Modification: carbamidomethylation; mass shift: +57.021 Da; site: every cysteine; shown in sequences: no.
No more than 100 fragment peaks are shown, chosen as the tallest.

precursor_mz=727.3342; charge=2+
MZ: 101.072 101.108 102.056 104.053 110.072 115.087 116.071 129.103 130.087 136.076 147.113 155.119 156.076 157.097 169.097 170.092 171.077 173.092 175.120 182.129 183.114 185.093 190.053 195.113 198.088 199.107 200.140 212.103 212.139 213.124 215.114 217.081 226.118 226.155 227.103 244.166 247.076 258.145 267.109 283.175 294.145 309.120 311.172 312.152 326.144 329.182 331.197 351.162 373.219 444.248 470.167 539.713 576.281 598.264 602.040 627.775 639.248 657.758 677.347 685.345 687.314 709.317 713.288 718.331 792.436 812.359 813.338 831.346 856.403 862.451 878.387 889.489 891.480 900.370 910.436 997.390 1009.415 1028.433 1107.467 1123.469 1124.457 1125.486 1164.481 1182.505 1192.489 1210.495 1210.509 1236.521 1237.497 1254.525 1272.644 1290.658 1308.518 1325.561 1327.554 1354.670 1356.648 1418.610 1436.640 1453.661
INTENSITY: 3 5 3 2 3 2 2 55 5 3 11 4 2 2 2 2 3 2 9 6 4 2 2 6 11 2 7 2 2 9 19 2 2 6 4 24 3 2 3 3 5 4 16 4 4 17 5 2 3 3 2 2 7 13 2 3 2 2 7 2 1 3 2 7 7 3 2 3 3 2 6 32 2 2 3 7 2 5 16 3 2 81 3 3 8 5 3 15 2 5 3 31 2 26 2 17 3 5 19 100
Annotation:
m/z 147.11: y1
m/z 244.17: y2
m/z 331.20: y3
m/z 576.28: y5
m/z 713.29: y6
m/z 812.36: y7
m/z 1028.43: y9
m/z 1125.49: y10
m/z 1254.53: y11
m/z 1325.56: y12
m/z 200.14: b2
m/z 329.18: b3
m/z 878.39: b8
m/z 1123.47: b10
m/z 1210.50: b11
m/z 129.10: y1-H2O
m/z 130.09: y1-NH3
m/z 226.16: y2-H2O
m/z 1107.47: y10-H2O
m/z 1236.52: y11-H2O
m/z 1237.50: y11-NH3
m/z 182.13: b2-H2O
m/z 183.11: b2-NH3
m/z 311.17: b3-H2O
m/z 312.15: b3-NH3
m/z 1192.49: b11-H2O
m/z 101.11: a1
m/z 1182.51: a11
m/z 718.33: prec-H2O²⁺
m/z 1453.66: prec
m/z 102.06: imm(E)
m/z 104.05: imm(M)
Peptide: KAEPSEVDMNSPK with a sodium ion in place of a proton (+21.982 Da) (unlocalised) (90%)
From protein: Nucleolar RNA helicase 2 (DDX21, Q9NR30); Location: 61-73; Organism: Homo sapiens; Measured neutral mass: 1452.654 Da

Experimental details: The sample was sourced from Homo sapiens. Conditions of this sample: strain: HCT116 RAD21-mAID-mClover OsTIR1; material: chromatin-bound protein immunoprecipitate. Digestion enzyme: trypsin. The instrument was Q Exactive. These are deconvoluted peaks, so an ion of higher charge, the precursor included, can appear at its 1+ m/z.